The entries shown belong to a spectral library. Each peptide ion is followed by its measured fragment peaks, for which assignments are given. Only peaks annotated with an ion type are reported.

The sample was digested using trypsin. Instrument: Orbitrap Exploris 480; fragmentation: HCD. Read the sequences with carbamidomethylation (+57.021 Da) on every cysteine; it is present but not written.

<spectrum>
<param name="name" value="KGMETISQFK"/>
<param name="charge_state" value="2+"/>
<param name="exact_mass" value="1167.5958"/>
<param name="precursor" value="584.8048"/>
<mz>120.081 129.102 130.086 147.113 294.181 509.271 576.291 723.405 852.446 875.428 983.486 1022.499 1040.507</mz>
<i>30 100 13 28 21 17 34 15 14 16 14 12 52</i>
<assignment>"F immonium" "y1-H2O" "y1-NH3" "y1" "y2" "y4" "p-NH3²⁺" "y6" "y7" "b8" "y8" "b9" "y9"</assignment>
</spectrum>
Reliability: high